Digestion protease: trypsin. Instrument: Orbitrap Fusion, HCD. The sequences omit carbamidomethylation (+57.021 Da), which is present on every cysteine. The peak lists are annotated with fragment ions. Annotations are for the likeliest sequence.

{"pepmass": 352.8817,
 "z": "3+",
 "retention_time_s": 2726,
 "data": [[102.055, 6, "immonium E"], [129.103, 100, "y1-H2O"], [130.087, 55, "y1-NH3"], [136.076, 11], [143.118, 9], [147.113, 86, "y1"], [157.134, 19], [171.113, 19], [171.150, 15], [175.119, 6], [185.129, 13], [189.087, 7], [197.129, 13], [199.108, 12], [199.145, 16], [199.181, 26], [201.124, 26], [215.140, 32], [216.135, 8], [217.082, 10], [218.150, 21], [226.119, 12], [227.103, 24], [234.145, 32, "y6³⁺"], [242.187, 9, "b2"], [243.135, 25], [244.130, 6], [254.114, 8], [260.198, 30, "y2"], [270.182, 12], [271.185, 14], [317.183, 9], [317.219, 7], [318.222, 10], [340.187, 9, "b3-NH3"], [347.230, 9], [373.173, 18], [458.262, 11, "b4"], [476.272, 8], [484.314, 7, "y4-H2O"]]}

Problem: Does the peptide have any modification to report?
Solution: No modifications to list.

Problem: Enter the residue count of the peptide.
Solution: 9 residues.

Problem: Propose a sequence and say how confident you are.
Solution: LKDTPEIIK
Estimated confidence: 99%
Lower-ranked matches: none found